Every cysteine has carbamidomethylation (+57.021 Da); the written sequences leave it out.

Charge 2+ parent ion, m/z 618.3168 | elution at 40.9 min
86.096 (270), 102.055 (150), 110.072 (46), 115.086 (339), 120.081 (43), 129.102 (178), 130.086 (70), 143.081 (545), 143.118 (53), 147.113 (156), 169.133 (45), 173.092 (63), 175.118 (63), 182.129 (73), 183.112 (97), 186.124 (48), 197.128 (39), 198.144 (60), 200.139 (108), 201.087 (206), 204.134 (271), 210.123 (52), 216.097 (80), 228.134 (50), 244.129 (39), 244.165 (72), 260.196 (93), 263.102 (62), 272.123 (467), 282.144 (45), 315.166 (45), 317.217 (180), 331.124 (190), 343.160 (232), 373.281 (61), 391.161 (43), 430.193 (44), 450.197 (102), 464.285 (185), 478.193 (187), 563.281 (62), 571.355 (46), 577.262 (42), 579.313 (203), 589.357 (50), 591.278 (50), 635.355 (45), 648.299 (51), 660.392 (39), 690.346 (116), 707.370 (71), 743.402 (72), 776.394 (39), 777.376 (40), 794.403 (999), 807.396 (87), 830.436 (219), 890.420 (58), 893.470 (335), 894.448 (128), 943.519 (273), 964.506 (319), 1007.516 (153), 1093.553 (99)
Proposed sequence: AAEAVSQDFIGK, probability 99%
Chemical formula: C54H86N14O19; Share of listed intensity explained: 72%; Backbone bonds with an ion: 10 of 11; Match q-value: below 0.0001; Protein match: Receptor expression-enhancing protein (A0A3Q0KJR0); Position in protein: 176-187; Organism: Schistosoma mansoni; Measured neutral mass: 1234.619 Da
Fragment ions:
y1	147.113
y2	204.134
y3	317.217
y4	464.285
y5	579.313
y6	707.370
y7	794.403
y8	893.470
y9	964.506
y10	1093.553
b2	143.081
b3	272.123
b4	343.160
y1-H2O	129.102
y1-NH3	130.086
y2-H2O	186.124
y6-NH3	690.346
y7-H2O	776.394
y7-NH3	777.376
a2	115.086
a3	244.129
a4	315.166
int. AE-CO	173.092
int. AE	201.087
int. SQ	216.097
int. DF	263.102
int. SQD	331.124
int. QDF	391.161
int. VSQD	430.193
int. SQDF	478.193
L/I immonium	86.096
E immonium	102.055
F immonium	120.081

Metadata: Sample species: Schistosoma mansoni. The sample: material: esophageal fragment of adult worm; time: adult, 45 days after mouse infection. The protease used was trypsin. The instrument was Q Exactive HF.